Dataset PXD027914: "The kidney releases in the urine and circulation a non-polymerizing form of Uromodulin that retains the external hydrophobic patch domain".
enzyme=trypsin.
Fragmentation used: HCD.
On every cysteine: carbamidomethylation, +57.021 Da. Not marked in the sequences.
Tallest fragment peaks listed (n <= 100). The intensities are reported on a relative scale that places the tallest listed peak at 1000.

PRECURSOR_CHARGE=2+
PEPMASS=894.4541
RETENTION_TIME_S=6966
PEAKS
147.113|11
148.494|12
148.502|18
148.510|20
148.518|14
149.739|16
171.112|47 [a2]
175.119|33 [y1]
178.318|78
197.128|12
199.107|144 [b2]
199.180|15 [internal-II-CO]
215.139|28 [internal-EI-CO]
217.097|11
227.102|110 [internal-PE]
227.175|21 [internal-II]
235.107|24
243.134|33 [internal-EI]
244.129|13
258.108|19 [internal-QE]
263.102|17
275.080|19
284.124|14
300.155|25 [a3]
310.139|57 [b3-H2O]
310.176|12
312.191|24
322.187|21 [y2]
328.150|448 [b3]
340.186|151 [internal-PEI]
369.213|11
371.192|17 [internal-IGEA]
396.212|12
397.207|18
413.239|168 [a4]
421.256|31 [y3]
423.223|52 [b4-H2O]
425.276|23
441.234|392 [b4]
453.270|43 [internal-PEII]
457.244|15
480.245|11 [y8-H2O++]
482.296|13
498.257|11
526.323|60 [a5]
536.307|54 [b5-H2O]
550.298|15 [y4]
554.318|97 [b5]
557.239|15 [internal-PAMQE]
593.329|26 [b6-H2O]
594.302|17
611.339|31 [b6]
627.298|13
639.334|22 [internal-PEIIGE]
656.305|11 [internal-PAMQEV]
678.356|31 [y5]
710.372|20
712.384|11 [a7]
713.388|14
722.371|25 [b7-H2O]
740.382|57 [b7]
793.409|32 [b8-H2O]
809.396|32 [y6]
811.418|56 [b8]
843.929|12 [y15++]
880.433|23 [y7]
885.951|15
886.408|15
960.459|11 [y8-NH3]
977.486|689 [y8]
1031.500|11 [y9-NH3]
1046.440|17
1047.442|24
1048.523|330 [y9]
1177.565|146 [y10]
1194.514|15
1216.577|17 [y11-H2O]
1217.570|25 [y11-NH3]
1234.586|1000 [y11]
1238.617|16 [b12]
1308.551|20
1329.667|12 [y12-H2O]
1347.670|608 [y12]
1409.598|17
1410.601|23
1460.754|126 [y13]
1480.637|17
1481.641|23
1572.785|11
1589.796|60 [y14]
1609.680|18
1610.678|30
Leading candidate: TPEIIGEAPAMQEVFR
Posterior probability: 99%
Other possibilities: none
Mods: none
Formula: C79H126N20O25S
Residues the ladder does not order: none
Probable co-eluting peptide: FDCGGAEGYIEATNFCYEHFYK, 3+, precursor 893.37. Ions: y1 147.11, b2 263.10, y2 310.18, y3 457.24, y4 594.30, y6 886.41, y7 1046.44